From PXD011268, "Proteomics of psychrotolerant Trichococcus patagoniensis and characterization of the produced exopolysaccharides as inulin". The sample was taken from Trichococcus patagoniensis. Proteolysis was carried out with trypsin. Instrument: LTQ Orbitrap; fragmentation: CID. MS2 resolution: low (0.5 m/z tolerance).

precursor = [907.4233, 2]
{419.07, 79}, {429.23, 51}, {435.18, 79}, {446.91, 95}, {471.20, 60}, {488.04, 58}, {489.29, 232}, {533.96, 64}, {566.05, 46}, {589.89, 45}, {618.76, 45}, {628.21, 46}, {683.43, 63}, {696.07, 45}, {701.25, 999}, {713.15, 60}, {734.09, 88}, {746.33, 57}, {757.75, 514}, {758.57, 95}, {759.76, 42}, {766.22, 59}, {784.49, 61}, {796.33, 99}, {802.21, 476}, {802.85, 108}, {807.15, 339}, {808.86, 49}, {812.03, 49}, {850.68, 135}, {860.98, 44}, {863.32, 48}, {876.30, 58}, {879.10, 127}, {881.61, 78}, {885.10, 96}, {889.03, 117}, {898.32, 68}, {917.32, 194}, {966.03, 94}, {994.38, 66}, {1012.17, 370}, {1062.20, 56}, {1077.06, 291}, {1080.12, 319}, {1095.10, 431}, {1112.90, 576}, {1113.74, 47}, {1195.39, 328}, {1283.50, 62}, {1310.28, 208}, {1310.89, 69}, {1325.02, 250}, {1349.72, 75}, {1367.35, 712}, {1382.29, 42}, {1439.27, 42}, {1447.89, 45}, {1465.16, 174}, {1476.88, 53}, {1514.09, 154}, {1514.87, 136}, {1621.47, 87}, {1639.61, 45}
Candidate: LSVFGDDYDTPDGTGVR
Chance of being right: 99%
Elemental formula: C78H116N20O30
Bond coverage: 13 of 16
Protein's organism: Trichococcus patagoniensis
Stretches of unproven order: P11-D12, T14-V16
Marked peaks: 489.29 = y5+ | 701.25 = y7+ | 802.21 = y8+ | 917.32 = y9+ | 1080.12 = y10+ | 1195.39 = y11+ | 1310.28 = y12+ | 1367.35 = y13+ | 757.75 = y14++ | 807.15 = y15++ | 850.68 = y16++ | 446.91 = b4+ | 734.09 = b7+ | 1012.17 = b9+ | 1382.29 = b13+ | 1639.61 = b16+ | 471.20 = y5-H2O+ | 1062.20 = y10-H2O+ | 429.23 = b4-H2O+ | 879.10 = b8-H2O+ | 994.38 = b9-H2O+ | 1621.47 = b16-H2O+ | 419.07 = a4+ | 898.32 = p-H2O++